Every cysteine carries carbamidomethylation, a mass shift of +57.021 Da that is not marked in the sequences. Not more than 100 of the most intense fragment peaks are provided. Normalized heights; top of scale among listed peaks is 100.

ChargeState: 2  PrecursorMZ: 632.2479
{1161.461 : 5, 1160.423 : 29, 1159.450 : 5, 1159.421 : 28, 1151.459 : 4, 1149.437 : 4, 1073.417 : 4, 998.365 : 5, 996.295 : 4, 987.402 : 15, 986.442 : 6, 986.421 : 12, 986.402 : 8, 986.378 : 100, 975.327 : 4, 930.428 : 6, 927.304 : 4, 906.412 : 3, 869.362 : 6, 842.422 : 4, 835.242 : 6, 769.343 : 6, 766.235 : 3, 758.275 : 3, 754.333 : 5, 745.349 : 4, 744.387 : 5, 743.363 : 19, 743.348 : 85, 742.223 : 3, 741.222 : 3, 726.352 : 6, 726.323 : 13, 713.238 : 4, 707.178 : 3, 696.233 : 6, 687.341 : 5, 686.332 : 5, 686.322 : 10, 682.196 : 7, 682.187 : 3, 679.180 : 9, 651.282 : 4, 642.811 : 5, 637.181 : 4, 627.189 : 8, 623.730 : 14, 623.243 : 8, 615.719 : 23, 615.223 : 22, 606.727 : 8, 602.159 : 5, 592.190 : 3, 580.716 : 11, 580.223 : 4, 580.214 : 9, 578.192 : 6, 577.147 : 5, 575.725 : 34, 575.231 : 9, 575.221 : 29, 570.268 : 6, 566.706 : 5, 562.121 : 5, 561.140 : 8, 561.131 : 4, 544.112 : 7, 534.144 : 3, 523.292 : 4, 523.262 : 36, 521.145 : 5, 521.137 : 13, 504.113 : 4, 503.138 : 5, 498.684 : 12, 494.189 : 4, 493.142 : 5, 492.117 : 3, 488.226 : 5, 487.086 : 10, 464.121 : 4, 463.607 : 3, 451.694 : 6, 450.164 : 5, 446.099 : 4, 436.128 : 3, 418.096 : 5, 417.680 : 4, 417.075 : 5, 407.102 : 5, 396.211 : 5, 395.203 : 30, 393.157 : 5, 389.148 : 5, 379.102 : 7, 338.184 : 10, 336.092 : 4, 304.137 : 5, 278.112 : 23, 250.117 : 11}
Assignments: y2 (338.18), y3 (395.20), y4 (523.26), y5 (686.32), y6 (743.35), y7 (986.38), y8 (1149.44), y8(2+) (575.22), b2 (278.11), b3 (521.15), b5 (741.22), y6-17 (726.32), y8-17(2+) (566.71), b3-18 (503.14), b3-17 (504.11), b4-17 (561.14), a2 (250.12), a3 (493.14), precursor-18(2+) (623.24), precursor-17(2+) (623.73), internal YY[+79.9663]-28 (379.10), internal YY[+79.9663] (407.10), internal YY[+79.9663]G (464.12), y8(2+) iso1 (575.73)
Likeliest peptide: NYY[+79.9663]GYQGYR
Estimated confidence: 0.99
PTMs: phosphorylation on Y3 | Molecular formula: C55H71N14O19P | Theoretical neutral mass: 1262.4758 Da | Precursor mass error: +4.3 ppm | Matched intensity: 47% | Taxon: Homo sapiens | Precursor neutral mass: 1262.481 Da | Residues whose order the peaks leave open: Y8-R9

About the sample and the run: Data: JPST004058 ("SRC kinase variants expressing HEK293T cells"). Species of origin: Homo sapiens. The sample: strain: HEK293T; material: cell lysate; extract: TiO2 phosphopeptide enrichment. Digested with trypsin.